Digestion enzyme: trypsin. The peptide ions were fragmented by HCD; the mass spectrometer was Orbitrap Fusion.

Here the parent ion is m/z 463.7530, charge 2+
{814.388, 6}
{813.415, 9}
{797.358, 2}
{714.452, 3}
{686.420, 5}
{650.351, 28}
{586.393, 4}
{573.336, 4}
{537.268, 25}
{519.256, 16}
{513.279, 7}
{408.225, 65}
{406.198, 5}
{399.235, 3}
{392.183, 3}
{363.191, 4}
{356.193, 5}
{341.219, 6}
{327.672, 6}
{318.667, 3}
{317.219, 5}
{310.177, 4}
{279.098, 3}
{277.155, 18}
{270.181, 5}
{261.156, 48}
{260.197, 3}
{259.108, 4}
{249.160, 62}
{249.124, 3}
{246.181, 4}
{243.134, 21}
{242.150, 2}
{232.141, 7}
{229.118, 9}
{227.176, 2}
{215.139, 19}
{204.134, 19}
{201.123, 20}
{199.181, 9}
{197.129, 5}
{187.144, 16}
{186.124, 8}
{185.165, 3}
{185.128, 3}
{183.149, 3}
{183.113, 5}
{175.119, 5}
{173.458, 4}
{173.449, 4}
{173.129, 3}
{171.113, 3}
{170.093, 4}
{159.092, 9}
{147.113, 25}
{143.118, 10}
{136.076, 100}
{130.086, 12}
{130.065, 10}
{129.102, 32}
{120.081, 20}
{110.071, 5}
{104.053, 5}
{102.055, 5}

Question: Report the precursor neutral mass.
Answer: The expression (m/z − 1.00728) × 2 evaluates to 925.491 Da.

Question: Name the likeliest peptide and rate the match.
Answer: LYIEFGGK
Est. probability: 99%

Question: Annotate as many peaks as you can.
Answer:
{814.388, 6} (?)
{813.415, 9} (y7+)
{797.358, 2} (?)
{714.452, 3} (?)
{686.420, 5} (?)
{650.351, 28} (y6+)
{586.393, 4} (?)
{573.336, 4} (?)
{537.268, 25} (y5+)
{519.256, 16} (y5-H2O+)
{513.279, 7} (?)
{408.225, 65} (y4+)
{406.198, 5} (internal-YIE)
{399.235, 3} (?)
{392.183, 3} (?)
{363.191, 4} (?)
{356.193, 5} (?)
{341.219, 6} (?)
{327.672, 6} (?)
{318.667, 3} (?)
{317.219, 5} (?)
{310.177, 4} (?)
{279.098, 3} (?)
{277.155, 18} (b2+)
{270.181, 5} (?)
{261.156, 48} (y3+)
{260.197, 3} (?)
{259.108, 4} (?)
{249.160, 62} (a2+)
{249.124, 3} (?)
{246.181, 4} (?)
{243.134, 21} (internal-IE)
{242.150, 2} (?)
{232.141, 7} (?)
{229.118, 9} (?)
{227.176, 2} (?)
{215.139, 19} (internal-IE-CO)
{204.134, 19} (y2+)
{201.123, 20} (?)
{199.181, 9} (?)
{197.129, 5} (?)
{187.144, 16} (?)
{186.124, 8} (y2-H2O+)
{185.165, 3} (?)
{185.128, 3} (?)
{183.149, 3} (?)
{183.113, 5} (?)
{175.119, 5} (?)
{173.458, 4} (?)
{173.449, 4} (?)
{173.129, 3} (?)
{171.113, 3} (?)
{170.093, 4} (?)
{159.092, 9} (?)
{147.113, 25} (y1+)
{143.118, 10} (?)
{136.076, 100} (Imm-Y)
{130.086, 12} (y1-NH3+)
{130.065, 10} (?)
{129.102, 32} (y1-H2O+)
{120.081, 20} (Imm-F)
{110.071, 5} (?)
{104.053, 5} (?)
{102.055, 5} (Imm-E)